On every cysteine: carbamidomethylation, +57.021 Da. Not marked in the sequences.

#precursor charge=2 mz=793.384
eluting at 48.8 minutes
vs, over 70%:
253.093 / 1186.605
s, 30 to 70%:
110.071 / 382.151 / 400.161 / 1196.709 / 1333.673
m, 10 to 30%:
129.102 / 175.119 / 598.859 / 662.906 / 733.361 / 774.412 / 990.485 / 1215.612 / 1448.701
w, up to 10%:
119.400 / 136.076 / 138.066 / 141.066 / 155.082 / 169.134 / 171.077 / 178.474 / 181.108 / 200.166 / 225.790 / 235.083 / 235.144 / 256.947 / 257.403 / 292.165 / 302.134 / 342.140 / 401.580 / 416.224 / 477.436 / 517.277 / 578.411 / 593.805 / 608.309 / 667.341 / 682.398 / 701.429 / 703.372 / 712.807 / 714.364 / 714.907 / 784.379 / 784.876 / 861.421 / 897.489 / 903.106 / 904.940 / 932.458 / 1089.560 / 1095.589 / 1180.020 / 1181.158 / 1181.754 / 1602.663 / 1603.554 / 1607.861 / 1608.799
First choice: HDFPVSEAAQETVR [very strong]
Mods: none
Elemental formula: C68H104N20O24
Calculated mass: 1584.7532 Da
Matched intensity: 60%
Bond coverage: 8 of 13
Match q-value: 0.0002
Protein match: Phospho-2-dehydro-3-deoxyheptonate aldolase (A0A0F7SXN0)
Taxon: Phaffia rhodozyma
Measured neutral mass: 1584.753 Da
Residues the ladder does not order: S6-E7, A9-V13
Interpreted peaks: 253.093 (b2), 1186.605 (y11), 382.151 (b3-H2O), 110.071 (H immonium), 400.161 (b3), 1333.673 (y12), 990.485 (y9), 1448.701 (y13), 774.412 (y7), 175.119 (y1), 667.341 (y12^2+), 1089.560 (y10), 784.876 (prec-NH3^2+), 235.083 (b2-H2O), 784.379 (prec-H2O^2+), 593.805 (y11^2+), 703.372 (y6)

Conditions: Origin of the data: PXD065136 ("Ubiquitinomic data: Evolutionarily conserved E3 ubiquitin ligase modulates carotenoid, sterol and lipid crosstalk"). Species of origin: Phaffia rhodozyma. The sample: strain: CBS 6938; material: cells; time: 12 h culture; extract: K-ε-GG ubiquitin remnant peptide enrichment. Proteins were cut into peptides with trypsin. The peptide ions were fragmented by HCD; the mass spectrometer was Q Exactive HF-X.